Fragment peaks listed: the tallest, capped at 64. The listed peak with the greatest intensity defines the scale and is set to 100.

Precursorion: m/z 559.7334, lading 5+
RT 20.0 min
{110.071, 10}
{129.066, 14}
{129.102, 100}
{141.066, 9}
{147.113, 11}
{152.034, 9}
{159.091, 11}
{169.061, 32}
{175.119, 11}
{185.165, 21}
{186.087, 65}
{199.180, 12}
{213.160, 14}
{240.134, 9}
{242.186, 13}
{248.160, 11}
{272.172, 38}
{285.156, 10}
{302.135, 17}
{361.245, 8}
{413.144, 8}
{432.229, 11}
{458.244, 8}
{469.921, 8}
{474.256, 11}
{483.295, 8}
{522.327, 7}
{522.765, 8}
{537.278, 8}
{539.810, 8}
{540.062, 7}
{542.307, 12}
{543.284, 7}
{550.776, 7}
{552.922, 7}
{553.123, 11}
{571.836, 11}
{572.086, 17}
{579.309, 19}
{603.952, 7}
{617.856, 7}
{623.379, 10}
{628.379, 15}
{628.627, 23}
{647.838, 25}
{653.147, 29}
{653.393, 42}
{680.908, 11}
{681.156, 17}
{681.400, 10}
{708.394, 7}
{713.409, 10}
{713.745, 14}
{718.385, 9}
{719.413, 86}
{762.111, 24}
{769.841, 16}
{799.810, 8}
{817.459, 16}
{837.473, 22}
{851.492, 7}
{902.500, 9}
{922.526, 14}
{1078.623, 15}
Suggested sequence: GQVIIKPGTVKPHKNFKAEVYVLTK 99%
Elemental formula: C131H216N34O33
Precursor mass error: +1.3 ppm
Share of listed intensity explained: 42%
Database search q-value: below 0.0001
From protein: Elongation factor Tu (tuf, B2UQY9)
Species: Akkermansia muciniphila
Neutral mass: 2793.631 Da
Interpreted peaks: {"147.113": "y1", "248.160": "y2", "361.245": "y3", "623.379": "y5", "851.492": "y7", "922.526": "y8", "837.473": "y14^2", "1078.623": "y19^2", "719.413": "y19^3", "762.111": "y20^3", "799.810": "y21^3", "186.087": "b2", "285.156": "b3", "129.102": "y1-H2O", "169.061": "b2-NH3", "483.295": "int PGTVK", "110.071": "imm(H)"}

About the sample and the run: The sample was taken from Akkermansia muciniphila ATCC BAA-835. Digestion protease: trypsin. Instrument and fragmentation method: Orbitrap Exploris 480, HCD.